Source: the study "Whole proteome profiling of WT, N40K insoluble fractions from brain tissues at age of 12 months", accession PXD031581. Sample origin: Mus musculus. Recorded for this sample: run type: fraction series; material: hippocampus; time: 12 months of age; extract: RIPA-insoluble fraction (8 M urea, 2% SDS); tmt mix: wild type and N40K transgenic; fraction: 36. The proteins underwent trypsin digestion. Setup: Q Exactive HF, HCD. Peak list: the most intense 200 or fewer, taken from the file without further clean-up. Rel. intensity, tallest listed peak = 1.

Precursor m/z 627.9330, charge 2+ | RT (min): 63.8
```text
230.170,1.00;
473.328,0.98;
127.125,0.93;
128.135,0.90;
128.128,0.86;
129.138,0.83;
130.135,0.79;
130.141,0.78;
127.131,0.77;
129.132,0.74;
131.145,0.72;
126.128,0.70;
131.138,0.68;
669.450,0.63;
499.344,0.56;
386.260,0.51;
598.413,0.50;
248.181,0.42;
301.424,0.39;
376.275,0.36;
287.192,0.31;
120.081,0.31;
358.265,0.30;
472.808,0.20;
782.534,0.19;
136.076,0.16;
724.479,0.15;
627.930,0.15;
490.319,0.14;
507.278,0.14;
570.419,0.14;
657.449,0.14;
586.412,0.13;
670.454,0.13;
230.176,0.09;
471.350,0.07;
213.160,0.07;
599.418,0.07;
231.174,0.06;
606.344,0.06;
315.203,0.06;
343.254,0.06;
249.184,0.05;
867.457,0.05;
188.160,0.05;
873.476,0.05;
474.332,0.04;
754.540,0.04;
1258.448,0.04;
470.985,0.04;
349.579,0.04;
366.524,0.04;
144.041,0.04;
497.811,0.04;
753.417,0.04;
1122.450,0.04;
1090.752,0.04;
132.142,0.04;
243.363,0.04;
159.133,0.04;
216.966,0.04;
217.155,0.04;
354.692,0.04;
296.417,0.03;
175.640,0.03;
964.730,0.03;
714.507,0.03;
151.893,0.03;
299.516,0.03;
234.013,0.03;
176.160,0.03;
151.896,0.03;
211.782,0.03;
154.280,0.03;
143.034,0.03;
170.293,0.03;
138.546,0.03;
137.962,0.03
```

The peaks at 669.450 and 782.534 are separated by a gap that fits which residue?
Spacing 113.084 -> leucine or isoleucine (L/I), residue mass 113.084.

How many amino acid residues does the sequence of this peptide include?
Residues: 8.

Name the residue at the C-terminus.
Residue: lysine (K).

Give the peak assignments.
126.128 [reporter ion], 127.125 [reporter ion], 127.131 [reporter ion], 128.128 [reporter ion], 128.135 [reporter ion], 129.132 [reporter ion], 129.138 [reporter ion], 130.135 [reporter ion], 130.141 [reporter ion], 131.138 [reporter ion], 131.145 [reporter ion], 132.142 [reporter ion iso1], 213.160 [VL internal], 230.170 [tag ion], 231.174 [tag ion iso1], 287.192 [b1], 358.265 [a2], 376.275 [y1], 386.260 [b2], 471.350 [a3], 473.328 [y2], 474.332 [y2 iso1], 499.344 [b3], 570.419 [a4], 586.412 [y3], 598.413 [b4], 599.418 [b4 iso1], 627.930 [precursor(2+)], 657.449 [y4], 669.450 [b5], 670.454 [b5 iso1], 754.540 [a6], 782.534 [b6]

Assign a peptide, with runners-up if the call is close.
#1 [+229.1629]-GVLVALPK[+229.1629] (99%)
Probable co-eluting peptide: [+229.1629]-YNVFNFQHIGGK[+229.1629] (3+), giving 490.319 [y3], 507.278 [b2], 606.344 [b3], 753.417 [b4], 867.457 [b5]